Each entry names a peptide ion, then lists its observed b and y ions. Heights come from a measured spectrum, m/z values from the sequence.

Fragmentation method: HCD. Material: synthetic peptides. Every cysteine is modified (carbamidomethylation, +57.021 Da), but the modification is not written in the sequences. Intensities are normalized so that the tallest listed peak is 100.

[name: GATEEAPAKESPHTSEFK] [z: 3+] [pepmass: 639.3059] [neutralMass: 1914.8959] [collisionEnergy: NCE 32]
mz | int | ion
129.066 | 15 | b2
147.113 | 20 | y1
230.114 | 23 | b3
294.181 | 27 | y2
359.156 | 5 | b4
374.685 | 5 | y6(2+)
423.224 | 16 | y3
466.727 | 4 | y8(2+)
488.199 | 5 | b5
510.256 | 15 | y4
595.296 | 18 | y10(2+)
611.304 | 18 | y5
630.815 | 21 | y11(2+)
679.341 | 100 | y12(2+)
714.859 | 59 | y13(2+)
747.347 | 5 | b15(2+)
748.362 | 16 | y6
779.381 | 47 | y14(2+)
811.868 | 6 | b16(2+)
843.902 | 28 | y15(2+)
845.415 | 26 | y7
885.402 | 7 | b17(2+)
894.426 | 19 | y16(2+)
932.447 | 17 | y8
1061.490 | 15 | y9
1071.495 | 5 | b11
1189.585 | 10 | y10
1260.622 | 4 | y11
1357.675 | 3 | y12
END

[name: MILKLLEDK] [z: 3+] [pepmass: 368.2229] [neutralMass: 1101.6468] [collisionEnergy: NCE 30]
mz | int | ion
147.113 | 22 | y1
245.132 | 10 | b2
262.140 | 54 | y2
373.226 | 23 | y6(2+)
391.182 | 26 | y3
429.768 | 21 | y7(2+)
486.311 | 8 | b4
504.266 | 44 | y4
617.350 | 100 | y5
745.445 | 67 | y6
858.529 | 21 | y7
END

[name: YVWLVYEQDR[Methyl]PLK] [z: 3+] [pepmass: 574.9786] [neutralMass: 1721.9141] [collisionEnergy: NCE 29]
mz | int | ion
147.113 | 3 | y1
263.139 | 24 | b2
357.250 | 6 | y3
449.218 | 6 | b3
450.251 | 2 | y7(2+)
527.366 | 12 | y4
531.783 | 20 | y8(2+)
562.302 | 2 | b4
581.317 | 42 | y9(2+)
637.859 | 39 | y10(2+)
642.393 | 7 | y5
730.898 | 100 | y11(2+)
770.452 | 11 | y6
780.433 | 11 | y12(2+)
899.495 | 19 | y7
1062.558 | 39 | y8
1161.626 | 28 | y9
1274.710 | 2 | y10
END

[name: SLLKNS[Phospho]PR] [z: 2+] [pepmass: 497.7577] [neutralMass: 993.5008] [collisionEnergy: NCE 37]
mz | int | ion
175.119 | 61 | y1
201.123 | 39 | b2
272.172 | 100 | y2
397.700 | 5 | y6(2+)
553.213 | 10 | y4
681.308 | 14 | y5
794.392 | 10 | y6
820.396 | 6 | b7
END

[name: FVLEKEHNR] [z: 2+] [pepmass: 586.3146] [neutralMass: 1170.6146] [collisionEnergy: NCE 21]
mz | int | ion
175.119 | 6 | y1
247.144 | 33 | b2
289.162 | 10 | y2
360.228 | 13 | b3
406.704 | 5 | y6(2+)
426.221 | 15 | y3
463.246 | 100 | y7(2+)
489.271 | 15 | b4
512.780 | 15 | y8(2+)
555.263 | 26 | y4
617.366 | 8 | b5
683.358 | 31 | y5
746.408 | 12 | b6
812.401 | 20 | y6
883.467 | 7 | b7
925.485 | 36 | y7
997.510 | 4 | b8
END

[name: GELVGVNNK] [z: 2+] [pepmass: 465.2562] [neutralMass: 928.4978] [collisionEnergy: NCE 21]
mz | int | ion
187.071 | 25 | b2
261.156 | 2 | y2
300.155 | 51 | b3
315.682 | 2 | y6(2+)
372.224 | 24 | y7(2+)
375.199 | 9 | y3
399.224 | 18 | b4
456.245 | 12 | b5
474.267 | 7 | y4
531.289 | 100 | y5
555.314 | 3 | b6
630.357 | 52 | y6
743.441 | 26 | y7
END

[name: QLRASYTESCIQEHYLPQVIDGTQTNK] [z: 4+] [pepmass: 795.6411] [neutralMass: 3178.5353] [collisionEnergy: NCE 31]
mz | int | ion
147.113 | 6 | y1
261.156 | 7 | y2
362.203 | 9 | y3
410.719 | 1 | b7(2+)
438.725 | 7 | y8(2+)
475.241 | 3 | b8(2+)
490.262 | 6 | y4
518.757 | 2 | b9(2+)
591.310 | 5 | y5
600.815 | 15 | y11(2+)
648.331 | 45 | y6
719.383 | 7 | b6
763.358 | 89 | y7
820.431 | 6 | b7
852.394 | 30 | b14(2+)
876.442 | 62 | y8
933.926 | 58 | b15(2+)
949.474 | 8 | b8
975.511 | 26 | y9
990.468 | 100 | b16(2+)
1036.506 | 3 | b9
1103.023 | 31 | b18(2+)
1152.557 | 12 | b19(2+)
1196.536 | 3 | b10
1200.622 | 7 | y11
END

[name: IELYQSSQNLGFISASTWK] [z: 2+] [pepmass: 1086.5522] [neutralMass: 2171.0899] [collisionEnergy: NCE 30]
mz | int | ion
147.113 | 7 | y1
243.134 | 100 | b2
333.192 | 21 | y2
356.218 | 59 | b3
434.240 | 15 | y3
519.281 | 10 | b4
521.272 | 30 | y4
592.309 | 20 | y5
647.340 | 7 | b5
679.341 | 63 | y6
734.372 | 5 | b6
792.425 | 29 | y7
908.947 | 1 | y16(2+)
939.493 | 13 | y8
949.463 | 1 | b8
996.515 | 54 | y9
1063.505 | 5 | b9
1109.599 | 18 | y10
1176.589 | 4 | b10
1223.642 | 21 | y11
1351.700 | 7 | y12
1438.733 | 15 | y13
1525.765 | 25 | y14
1653.823 | 7 | y15
END